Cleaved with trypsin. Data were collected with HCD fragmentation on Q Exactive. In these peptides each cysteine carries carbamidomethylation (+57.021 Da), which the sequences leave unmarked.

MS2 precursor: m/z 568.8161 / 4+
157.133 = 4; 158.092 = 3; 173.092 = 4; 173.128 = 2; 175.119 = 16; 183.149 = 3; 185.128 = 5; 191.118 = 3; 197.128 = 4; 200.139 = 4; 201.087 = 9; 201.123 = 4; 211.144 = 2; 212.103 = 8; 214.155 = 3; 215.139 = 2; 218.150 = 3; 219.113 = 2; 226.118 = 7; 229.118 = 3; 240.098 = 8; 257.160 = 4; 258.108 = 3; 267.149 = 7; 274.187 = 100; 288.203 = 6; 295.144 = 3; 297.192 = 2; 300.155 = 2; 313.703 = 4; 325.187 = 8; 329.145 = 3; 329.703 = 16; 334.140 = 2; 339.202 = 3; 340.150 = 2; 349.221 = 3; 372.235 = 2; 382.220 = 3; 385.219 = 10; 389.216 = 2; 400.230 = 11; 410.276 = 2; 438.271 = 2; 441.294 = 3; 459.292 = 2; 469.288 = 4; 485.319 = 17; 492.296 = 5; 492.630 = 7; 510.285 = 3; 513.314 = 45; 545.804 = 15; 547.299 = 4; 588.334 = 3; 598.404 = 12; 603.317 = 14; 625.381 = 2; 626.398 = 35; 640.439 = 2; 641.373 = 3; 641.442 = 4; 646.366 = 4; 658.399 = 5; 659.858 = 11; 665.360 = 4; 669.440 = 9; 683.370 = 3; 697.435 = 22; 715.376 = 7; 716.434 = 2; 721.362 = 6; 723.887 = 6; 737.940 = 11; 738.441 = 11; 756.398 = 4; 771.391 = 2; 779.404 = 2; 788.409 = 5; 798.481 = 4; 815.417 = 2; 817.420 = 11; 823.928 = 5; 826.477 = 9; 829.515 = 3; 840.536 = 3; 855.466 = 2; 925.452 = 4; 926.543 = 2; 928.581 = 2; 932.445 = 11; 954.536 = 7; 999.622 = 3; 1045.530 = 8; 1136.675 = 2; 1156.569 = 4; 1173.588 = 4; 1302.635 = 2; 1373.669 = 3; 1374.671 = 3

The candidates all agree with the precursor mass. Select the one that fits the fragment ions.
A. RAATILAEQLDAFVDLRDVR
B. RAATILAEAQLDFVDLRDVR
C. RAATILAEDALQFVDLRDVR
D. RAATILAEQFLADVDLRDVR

RAATILAEQLDAFVDLRDVR, choice A. b and y ion matches: 21 for A, 17 for B, 17 for C and 18 for D.

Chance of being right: 0.99
Peak annotations:
* 175.119 = y1
* 274.187 = y2
* 389.216 = y3
* 658.399 = y5
* 329.703 = y5^2+
* 510.285 = y8^2+
* 545.804 = y9^2+
* 603.317 = y10^2+
* 659.858 = y11^2+
* 723.887 = y12^2+
* 788.409 = y13^2+
* 823.928 = y14^2+
* 400.230 = b4
* 513.314 = b5
* 257.160 = b5^2+
* 626.398 = b6
* 313.703 = b6^2+
* 697.435 = b7
* 349.221 = b7^2+
* 826.477 = b8
* 954.536 = b9
* 158.092 = y1-17
* 641.373 = y5-17
* 756.398 = y6-17
* 855.466 = y7-17
* 715.376 = y12-17^2+
* 779.404 = y13-18^2+
* 815.417 = y14-17^2+
* 382.220 = b4-18
* 372.235 = a4
* 485.319 = a5
* 598.404 = a6
* 669.440 = a7
* 798.481 = a8
* 926.543 = a9
* 157.133 = internal LA-28
* 173.092 = internal AT
* 185.128 = internal LA
* 191.118 = internal AF-28
* 197.128 = internal TI-18
* 201.087 = internal AE
* 201.123 = internal LD-28
* 215.139 = internal TI
* 219.113 = internal AF
* 229.118 = internal LD
* 240.098 = internal EQ-18
* 258.108 = internal EQ
* 300.155 = internal LDA
* 329.145 = internal AEQ
* 334.140 = internal DAF
* 385.219 = internal DLR
Another precursor seems to contribute: LPNISASIPQLHAVIKELQAK [z=4] - b2 211.144, y2 218.150, b3 325.187, b4 438.271, y4 459.292, y5 588.334, b7 683.370, y6 716.434, y7 829.515, y8 928.581, y9 999.622, y10 1136.675